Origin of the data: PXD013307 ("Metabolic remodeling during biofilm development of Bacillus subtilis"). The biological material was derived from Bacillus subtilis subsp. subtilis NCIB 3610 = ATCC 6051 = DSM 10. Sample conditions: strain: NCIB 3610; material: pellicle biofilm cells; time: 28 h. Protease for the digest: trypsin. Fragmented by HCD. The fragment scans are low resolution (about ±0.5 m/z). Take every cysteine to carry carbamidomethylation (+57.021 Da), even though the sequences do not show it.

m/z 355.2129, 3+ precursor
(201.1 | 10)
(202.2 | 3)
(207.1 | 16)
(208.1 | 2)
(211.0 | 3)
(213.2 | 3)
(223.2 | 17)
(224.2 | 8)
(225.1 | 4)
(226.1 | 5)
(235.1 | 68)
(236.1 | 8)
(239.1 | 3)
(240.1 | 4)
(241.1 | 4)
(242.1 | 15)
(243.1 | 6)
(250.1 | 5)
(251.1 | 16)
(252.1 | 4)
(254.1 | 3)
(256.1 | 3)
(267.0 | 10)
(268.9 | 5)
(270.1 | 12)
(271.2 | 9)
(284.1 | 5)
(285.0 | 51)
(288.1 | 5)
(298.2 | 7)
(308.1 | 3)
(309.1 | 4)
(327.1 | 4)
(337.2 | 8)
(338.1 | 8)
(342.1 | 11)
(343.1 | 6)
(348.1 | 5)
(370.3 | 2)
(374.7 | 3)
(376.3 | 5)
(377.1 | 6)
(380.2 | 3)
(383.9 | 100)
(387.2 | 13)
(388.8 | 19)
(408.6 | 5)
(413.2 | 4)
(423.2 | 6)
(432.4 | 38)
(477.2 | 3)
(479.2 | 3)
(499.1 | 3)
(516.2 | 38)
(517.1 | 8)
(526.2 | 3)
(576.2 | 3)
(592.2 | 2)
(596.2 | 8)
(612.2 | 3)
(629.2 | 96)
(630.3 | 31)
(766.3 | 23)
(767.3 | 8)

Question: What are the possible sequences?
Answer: SIPHLEVIR [0.99]

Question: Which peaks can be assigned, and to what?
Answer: {"b2": 201.1, "a3 or y2-H2O": 270.1, "y2": 288.1, "b3": 298.2, "y6 2+": 383.9, "y3": 387.2, "b7 2+": 388.8, "y7 2+": 432.4, "y4": 516.2, "y4 13C": 517.1, "y5": 629.2, "y5 13C": 630.3, "y6": 766.3, "y6 13C": 767.3}

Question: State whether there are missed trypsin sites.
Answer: Count: 0.

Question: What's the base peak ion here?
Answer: m/z 383.9, ion y6 2+, the last 6 residues (HLEVIR), charge 2+.

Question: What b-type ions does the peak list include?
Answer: b2, b3 and b7.

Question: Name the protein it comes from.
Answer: L-lysine 2,3-aminomutase (kamA, O34676), residues 199 to 207 (not unique: other genes encoding it, 1).